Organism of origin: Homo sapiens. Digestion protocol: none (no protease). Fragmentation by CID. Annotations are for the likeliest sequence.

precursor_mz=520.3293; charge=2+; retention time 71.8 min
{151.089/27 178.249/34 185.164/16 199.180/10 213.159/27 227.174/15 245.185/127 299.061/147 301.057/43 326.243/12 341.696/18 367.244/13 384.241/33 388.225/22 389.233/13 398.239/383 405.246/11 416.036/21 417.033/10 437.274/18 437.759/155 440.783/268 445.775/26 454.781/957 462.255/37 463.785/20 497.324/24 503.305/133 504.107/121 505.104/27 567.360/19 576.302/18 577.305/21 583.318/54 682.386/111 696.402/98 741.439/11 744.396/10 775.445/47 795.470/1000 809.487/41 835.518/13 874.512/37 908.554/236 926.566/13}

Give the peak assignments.
185.164 internal-VI-CO, 213.159 internal-VI, 227.174 y2-H2O, 245.185 y2, 326.243 y3-H2O, 367.244 b3, 389.233 b7-H2O 2+, 398.239 b7 2+, 445.775 b8-H2O 2+, 454.781 b8 2+, 463.785 y8 2+, 567.360 b5, 583.318 internal-PRSLE, 682.386 internal-PRSLEV, 696.402 b6, 795.470 b7, 908.554 b8, 926.566 y8

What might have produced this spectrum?
IPRSLEVIL
Match confidence: high